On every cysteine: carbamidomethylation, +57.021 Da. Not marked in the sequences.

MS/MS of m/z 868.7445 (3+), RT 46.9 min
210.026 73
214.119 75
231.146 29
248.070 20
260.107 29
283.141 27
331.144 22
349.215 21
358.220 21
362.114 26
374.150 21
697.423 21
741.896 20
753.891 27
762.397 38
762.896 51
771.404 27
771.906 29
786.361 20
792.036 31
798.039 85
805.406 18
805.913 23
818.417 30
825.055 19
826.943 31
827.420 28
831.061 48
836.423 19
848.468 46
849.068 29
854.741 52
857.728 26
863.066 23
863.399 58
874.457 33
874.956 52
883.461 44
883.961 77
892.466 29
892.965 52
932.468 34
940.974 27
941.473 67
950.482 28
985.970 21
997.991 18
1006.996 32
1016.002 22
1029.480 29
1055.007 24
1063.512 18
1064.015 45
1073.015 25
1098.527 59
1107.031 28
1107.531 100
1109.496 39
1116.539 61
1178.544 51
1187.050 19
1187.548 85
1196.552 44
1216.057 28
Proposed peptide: [Carbamyl]-AVCSNMDLEGIHQEFDRIRDR
Confidence in the match: tentative, 40%
Next best: none in contention
Identified fragments: y18-NH3^2 (1107.531); y19-NH3^2 (1187.548); y14-NH3^2 (883.961); b2 (214.119); y15-NH3^2 (941.473); precursor-NH3^3 isotope (863.399); y14^2 isotope (892.965); y12-NH3^2 (762.896); y17-NH3^2 (1064.015); y14-H2O^2 (883.461); y12-H2O^2 (762.397); y16-NH3^2 (1006.996); y14^2 (892.466); y12^2 isotope (771.906); y18-H2O^2 (1107.031); y15-H2O^2 (940.974); y12^2 (771.404); int CSN (362.114); precursor-NH3^3 (863.066); y5-H2O^2 (349.215); b3 (374.150); y5-H2O (697.423); y5^2 (358.220); y19-H2O^2 (1187.050); y17-H2O^2 (1063.512)

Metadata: organism=Candidatus Nitrospira inopinata. Proteomics of the comammox bacterium Nitrospira inopinata grown on guanidine or ammonium as sole substrate. The design compares protein expression between the two substrate treatments, with replicate cultures. The sample was digested using trypsin. Spectra were recorded on Q Exactive HF using HCD fragmentation.